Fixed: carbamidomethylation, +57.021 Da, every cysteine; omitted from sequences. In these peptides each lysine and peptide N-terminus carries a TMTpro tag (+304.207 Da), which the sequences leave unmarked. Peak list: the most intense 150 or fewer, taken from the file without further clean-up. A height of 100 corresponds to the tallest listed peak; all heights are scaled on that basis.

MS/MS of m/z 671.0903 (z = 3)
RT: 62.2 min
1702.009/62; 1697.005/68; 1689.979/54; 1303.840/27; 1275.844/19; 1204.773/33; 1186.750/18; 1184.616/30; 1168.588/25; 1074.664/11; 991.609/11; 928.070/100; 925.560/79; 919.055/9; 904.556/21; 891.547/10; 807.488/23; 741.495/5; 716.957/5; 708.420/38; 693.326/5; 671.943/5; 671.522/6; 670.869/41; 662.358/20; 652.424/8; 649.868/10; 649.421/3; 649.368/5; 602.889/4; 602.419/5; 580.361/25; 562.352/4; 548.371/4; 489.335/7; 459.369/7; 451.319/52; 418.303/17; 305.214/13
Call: IALRYVALVQEK, confident, 99%
Calculated mass: 2010.2487 Da; Error: +0.2 ppm; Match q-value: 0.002; Source protein: Coatomer subunit beta (COPB1, P53618); Position in protein: 564-575; Organism: Homo sapiens; Neutral mass: 2010.249 Da
Ions assigned: {"305.21": "cleaved tag", "451.32": "y1", "489.34": "b2", "562.35": "y2-H2O", "580.36": "y2", "602.42": "b3", "602.89": "b8 2+", "652.42": "b9 2+", "708.42": "y3", "741.50": "b4-NH3", "807.49": "y4", "904.56": "b5-NH3", "991.61": "y6", "1074.66": "b7-NH3", "1186.75": "b8-H2O", "1204.77": "b8", "1275.84": "a9", "1303.84": "b9"}

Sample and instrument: The sample was sourced from Homo sapiens. Sample details: run type: fraction series; extract: whole proteome (no phospho-enrichment); tmt channels: vehicle (DMSO) or ALK inhibitor (AL1), monoculture or coculture with fibroblasts, 4 replicates each; fraction: 07. Protein digestion was performed with trypsin. Analysis was carried out on Q Exactive.